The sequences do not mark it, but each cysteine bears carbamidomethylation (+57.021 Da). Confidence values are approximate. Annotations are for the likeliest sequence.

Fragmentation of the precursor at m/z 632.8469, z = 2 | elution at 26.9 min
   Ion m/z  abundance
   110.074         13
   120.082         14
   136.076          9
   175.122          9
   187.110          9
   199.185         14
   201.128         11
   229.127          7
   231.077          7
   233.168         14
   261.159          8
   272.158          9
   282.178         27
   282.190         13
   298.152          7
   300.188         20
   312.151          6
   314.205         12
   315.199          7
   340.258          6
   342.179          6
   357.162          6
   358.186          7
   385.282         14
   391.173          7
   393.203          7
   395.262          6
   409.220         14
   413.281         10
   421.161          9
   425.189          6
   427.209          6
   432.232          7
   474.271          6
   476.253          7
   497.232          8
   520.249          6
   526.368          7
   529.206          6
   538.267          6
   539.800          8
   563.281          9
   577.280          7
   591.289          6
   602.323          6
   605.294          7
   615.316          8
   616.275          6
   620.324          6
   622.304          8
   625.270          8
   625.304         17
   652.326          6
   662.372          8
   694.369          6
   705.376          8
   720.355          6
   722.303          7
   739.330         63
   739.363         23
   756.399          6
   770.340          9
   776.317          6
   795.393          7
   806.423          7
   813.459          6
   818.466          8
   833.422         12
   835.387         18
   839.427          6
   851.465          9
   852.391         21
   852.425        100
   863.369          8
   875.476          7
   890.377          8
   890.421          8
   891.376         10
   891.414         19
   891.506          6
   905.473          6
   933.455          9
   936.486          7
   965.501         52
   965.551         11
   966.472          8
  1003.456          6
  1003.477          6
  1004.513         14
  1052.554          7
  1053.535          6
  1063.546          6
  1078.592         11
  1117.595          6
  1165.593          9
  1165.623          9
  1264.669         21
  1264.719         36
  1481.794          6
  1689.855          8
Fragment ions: 120.082 (F immonium), 175.122 (y1), 187.110 (b2), 282.178 (b3-H2O), 300.188 (b3), 340.258 (internal LIL), 385.282 (a4), 395.262 (b4-H2O), 409.220 (y3), 413.281 (b4), 520.249 (y4-H2O), 526.368 (b5), 538.267 (y4), 539.800 (y9++), 625.304 (y5), 722.303 (y6-NH3), 739.330 (y6), 835.387 (y7-NH3), 852.425 (y7), 965.501 (y8), 1078.592 (y9), 1165.623 (y10)
First choice: VSLILNSESFR (confidence 99%)
Modified residues: none; Calculated monoisotopic mass: 1263.6823 Da; Precursor error: -2.4 ppm; Bond coverage: 9 of 10; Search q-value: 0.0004

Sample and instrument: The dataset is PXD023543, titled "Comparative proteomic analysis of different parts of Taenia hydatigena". Biological source: Taenia hydatigena. The digest was prepared with trypsin. Tandem mass spectra were obtained on TripleTOF 5600.